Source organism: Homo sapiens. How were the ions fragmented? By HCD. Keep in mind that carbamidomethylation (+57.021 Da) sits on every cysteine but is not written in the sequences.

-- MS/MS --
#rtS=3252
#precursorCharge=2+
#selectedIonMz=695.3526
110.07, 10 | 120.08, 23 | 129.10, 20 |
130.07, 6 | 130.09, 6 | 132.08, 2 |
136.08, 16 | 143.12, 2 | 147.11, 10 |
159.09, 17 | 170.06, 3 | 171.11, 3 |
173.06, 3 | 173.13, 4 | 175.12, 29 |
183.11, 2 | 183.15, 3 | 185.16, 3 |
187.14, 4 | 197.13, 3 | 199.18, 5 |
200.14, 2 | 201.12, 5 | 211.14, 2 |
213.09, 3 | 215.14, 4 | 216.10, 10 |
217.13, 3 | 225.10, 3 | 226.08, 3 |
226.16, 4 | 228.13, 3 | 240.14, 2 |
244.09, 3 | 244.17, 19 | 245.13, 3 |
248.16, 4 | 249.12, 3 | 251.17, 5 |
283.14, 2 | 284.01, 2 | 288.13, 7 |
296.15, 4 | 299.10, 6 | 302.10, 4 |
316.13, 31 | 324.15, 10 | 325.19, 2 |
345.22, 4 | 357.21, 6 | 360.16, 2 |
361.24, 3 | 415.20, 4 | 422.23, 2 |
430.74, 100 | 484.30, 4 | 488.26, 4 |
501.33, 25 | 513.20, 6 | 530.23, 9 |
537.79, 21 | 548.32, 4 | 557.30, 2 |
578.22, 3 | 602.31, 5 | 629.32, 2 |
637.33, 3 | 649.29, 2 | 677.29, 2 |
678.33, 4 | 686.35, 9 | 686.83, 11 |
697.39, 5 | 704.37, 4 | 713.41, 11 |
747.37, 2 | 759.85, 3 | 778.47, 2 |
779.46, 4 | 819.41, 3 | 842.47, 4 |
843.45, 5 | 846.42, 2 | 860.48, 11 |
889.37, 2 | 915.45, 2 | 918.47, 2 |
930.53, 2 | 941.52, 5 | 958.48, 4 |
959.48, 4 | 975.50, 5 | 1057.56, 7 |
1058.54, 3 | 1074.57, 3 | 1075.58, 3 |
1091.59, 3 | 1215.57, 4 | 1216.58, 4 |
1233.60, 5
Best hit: WEVDFPDVARR [99%]
PTMs: none; Molecular formula: C63H92N18O18; Intensity explained: 57%; Taxon: Homo sapiens; Measured neutral mass: 1388.691 Da; Residues whose order the peaks leave open: P6-D7, V8-R10
Fragment annotation: 175.12 -> y1 | 501.33 -> y4 | 713.41 -> y6 | 357.21 -> y6²⁺ | 860.48 -> y7 | 430.74 -> y7²⁺ | 975.50 -> y8 | 488.26 -> y8²⁺ | 1074.57 -> y9 | 537.79 -> y9²⁺ | 602.31 -> y10²⁺ | 316.13 -> b2 | 415.20 -> b3 | 530.23 -> b4 | 677.29 -> b5 | 889.37 -> b7 | 1215.57 -> b10 | 484.30 -> y4-NH3 | 843.45 -> y7-NH3 | 422.23 -> y7-NH3²⁺ | 958.48 -> y8-NH3 | 288.13 -> a2 | 686.35 -> precursor-H2O²⁺ | 686.83 -> precursor-NH3²⁺ | 143.12 -> int VA-CO | 171.11 -> int VA | 213.09 -> int PD | 217.13 -> int FP-CO | 245.13 -> int FP | 360.16 -> int DFP | 120.08 -> immonium F | 159.09 -> immonium W | 959.48 -> y8-NH3+i | 1075.58 -> y9+i | 1216.58 -> b10+i